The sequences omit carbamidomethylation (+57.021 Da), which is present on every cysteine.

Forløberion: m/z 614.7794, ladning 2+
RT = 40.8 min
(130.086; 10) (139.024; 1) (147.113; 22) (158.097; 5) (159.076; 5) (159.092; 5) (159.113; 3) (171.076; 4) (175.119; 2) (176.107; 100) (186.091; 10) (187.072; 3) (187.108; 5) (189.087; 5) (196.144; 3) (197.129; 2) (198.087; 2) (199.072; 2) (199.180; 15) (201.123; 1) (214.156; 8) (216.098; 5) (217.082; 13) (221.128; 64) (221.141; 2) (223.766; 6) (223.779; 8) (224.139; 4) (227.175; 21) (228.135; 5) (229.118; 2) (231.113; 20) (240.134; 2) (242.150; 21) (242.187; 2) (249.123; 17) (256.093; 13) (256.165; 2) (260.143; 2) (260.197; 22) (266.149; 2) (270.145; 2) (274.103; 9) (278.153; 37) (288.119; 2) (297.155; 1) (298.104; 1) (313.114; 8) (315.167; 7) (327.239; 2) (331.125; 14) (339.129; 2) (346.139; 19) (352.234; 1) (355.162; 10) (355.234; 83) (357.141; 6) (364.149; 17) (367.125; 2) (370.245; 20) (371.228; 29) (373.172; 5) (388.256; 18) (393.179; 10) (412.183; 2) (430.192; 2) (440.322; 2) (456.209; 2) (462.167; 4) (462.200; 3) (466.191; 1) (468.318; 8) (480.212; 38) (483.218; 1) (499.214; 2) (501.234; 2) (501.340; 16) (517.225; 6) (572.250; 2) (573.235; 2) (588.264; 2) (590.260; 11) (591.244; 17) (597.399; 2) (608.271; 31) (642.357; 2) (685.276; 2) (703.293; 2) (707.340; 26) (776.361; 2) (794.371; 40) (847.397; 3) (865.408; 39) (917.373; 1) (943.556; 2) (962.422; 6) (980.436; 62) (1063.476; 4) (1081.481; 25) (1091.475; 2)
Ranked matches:
1. FTDASVQSDMK (prob. 99%)
Theoretical neutral mass: 1227.5442 Da | Bonds covered: 10 of 10 | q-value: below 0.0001 | Protein: Heat shock cognate 70 kDa protein (KK1_021817, A0A151TME6) | Residues: 81-91 | Measured neutral mass: 1227.544 Da | Stretches of unproven order: none
Ions assigned: 147.11 y1 +K | 278.15 y2 +M | 393.18 y3 +D | 480.21 y4 +S | 608.27 y5 +Q | 707.34 y6 +V | 794.37 y7 +S | 865.41 y8 +A | 980.44 y9 +D | 1081.48 y10 +T | 249.12 b2 +FT | 364.15 b3 +D | 130.09 y1-NH3 | 260.14 y2-H2O | 462.20 y4-H2O | 590.26 y5-H2O | 591.24 y5-NH3 | 776.36 y7-H2O | 847.40 y8-H2O | 962.42 y9-H2O | 1063.48 y10-H2O | 231.11 b2-H2O | 346.14 b3-H2O | 221.13 a2 | 159.08 int. AS | 159.11 int. SV-CO | 187.07 int. DA | 187.11 int. SV | 189.09 int. TD-CO | 198.09 int. QS-H2O | 199.07 int. TD-H2O | 216.10 int. QS | 217.08 int. TD | 228.14 int. VQ | 256.09 int. DAS-H2O | 274.10 int. DAS | 288.12 int. TDA | 297.16 int. SVQ-H2O | 313.11 int. QSD-H2O | 315.17 int. SVQ | 331.13 int. QSD | 373.17 int. DASV | 430.19 int. VQSD | 462.17 int. QSDM

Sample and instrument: The sample material stems from Cajanus cajan. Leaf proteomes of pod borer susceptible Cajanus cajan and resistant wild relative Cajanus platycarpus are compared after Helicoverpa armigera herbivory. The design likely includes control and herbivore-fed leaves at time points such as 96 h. The sample: material: leaf. Digestion protease: trypsin. The spectra were recorded on Q Exactive HF.